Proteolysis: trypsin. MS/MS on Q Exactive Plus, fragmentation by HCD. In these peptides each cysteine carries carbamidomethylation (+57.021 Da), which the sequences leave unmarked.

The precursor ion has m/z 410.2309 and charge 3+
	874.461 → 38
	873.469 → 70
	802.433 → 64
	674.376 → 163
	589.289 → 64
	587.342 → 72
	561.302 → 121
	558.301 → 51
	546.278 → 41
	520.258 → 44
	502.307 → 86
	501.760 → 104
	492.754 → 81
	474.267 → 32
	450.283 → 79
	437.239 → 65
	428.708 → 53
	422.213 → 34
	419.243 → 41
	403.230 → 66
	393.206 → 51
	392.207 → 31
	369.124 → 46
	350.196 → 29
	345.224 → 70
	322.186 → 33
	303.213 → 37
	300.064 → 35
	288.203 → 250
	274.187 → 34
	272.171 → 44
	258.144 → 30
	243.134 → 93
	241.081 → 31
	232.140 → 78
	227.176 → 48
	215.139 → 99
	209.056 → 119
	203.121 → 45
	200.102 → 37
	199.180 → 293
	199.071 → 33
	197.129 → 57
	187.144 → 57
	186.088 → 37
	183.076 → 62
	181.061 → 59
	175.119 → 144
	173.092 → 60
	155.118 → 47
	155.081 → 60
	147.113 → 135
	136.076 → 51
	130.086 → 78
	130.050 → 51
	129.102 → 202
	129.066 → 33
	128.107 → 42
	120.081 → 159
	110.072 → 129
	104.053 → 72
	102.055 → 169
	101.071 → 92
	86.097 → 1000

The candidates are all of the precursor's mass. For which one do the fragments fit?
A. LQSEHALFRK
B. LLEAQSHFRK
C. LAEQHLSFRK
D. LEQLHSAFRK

Option B. Matched b and y fragment ions: 4 for A, 11 for B, 4 for C and 5 for D.

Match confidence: firm, 99%
Labelled peaks: 86.097 imm. L/I; 199.180 a2+; 129.102 y1-H2O+; 102.055 imm. E; 674.376 y5+; 120.081 imm. F; 147.113 y1+; 110.072 imm. H; 501.760 y8++; 215.139 int LE-CO; 243.134 int LE; 101.071 imm. Q; 492.754 y8-H2O++; 450.283 y3+; 130.086 y1-NH3+; 587.342 y4+; 873.469 y7+; 437.239 y7++; 802.433 y6+; 393.206 y6-NH3++; 558.301 y9++; 227.176 b2+; 200.102 int AQ; 303.213 y2+